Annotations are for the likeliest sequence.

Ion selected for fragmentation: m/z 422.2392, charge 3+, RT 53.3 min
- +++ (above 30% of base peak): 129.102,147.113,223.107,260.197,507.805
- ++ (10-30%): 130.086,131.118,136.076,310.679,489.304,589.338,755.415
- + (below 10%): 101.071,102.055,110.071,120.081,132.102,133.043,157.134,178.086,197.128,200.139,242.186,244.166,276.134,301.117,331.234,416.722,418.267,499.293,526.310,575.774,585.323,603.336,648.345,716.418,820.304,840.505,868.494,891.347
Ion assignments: {"147.113": "y1", "260.197": "y2", "331.234": "y3", "418.267": "y4", "489.304": "y5", "507.805": "y10++", "589.338": "y11++", "648.345": "b6", "129.102": "y1-H2O", "130.086": "y1-NH3", "242.186": "y2-H2O", "499.293": "y10-NH3++", "223.107": "a2", "101.071": "imm(Q)", "136.076": "imm(Y)"}
Possible identities:
1. SYGRALQASALK (confidence 0.99)
PTMs: none | Molecular formula: C55H93N17O17 | Monoisotopic mass: 1263.6935 Da | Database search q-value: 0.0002 | Residues the ladder does not order: G3-L6

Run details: Sample origin: Homo sapiens. Recorded for this sample: material: brain; extract: sarkosyl-insoluble fraction; method: label-free LC-MS/MS, Q Exactive Plus. Peptides were produced with trypsin as the protease. Fragmented using HCD.